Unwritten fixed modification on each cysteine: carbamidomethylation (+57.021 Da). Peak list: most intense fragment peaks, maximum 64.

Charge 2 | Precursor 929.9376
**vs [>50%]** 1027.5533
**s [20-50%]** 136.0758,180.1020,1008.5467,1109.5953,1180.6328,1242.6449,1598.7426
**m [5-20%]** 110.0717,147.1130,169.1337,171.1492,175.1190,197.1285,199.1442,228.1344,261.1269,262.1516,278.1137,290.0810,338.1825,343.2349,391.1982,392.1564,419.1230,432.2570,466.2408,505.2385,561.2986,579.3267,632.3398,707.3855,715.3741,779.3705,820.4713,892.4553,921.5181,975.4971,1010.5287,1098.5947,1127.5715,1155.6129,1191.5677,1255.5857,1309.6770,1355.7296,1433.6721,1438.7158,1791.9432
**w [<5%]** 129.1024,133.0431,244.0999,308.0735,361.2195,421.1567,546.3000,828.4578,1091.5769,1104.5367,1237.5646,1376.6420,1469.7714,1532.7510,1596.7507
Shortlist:
#1 LM[Oxidation]CEEATSTLQLQYR [very strong, 99%]
Intensity explained: 35%
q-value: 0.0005
Neutral mass: 1857.861 Da
Annotation:
- y(10), 1180.6328
- y(9), 1109.5953
- imm Y, 136.0758
- y(8), 1008.5467
- y(13), 1598.7426
- y(11), 1309.6770
- y(1), 175.1190
- b(2), 261.1269
- y(4), 579.3267
- internal CEE, 419.1230
- y(5), 707.3855
- y(12), 1438.7158
- y(7), 921.5181
- y(3), 466.2408
- b(2)-CH4SO, 197.1285
- y(6), 820.4713
- y(2), 338.1825
- y(9)-H2O++, 546.3000
- b(3), 421.1567
- y(9)-H2O, 1091.5769
- imm C(cam), 133.0431

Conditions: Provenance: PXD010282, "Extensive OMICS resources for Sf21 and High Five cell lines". The study covers Spodoptera frugiperda and Trichoplusia ni. Recorded for this sample: strain: Sf21; material: cells; extract: tryptic peptides, high pH reversed-phase prefractionated; method: MaxQuant Andromeda peak list, HCD FTMS. The proteins had been digested by trypsin. These are deconvoluted peaks, so an ion of higher charge, the precursor included, can appear at its 1+ m/z.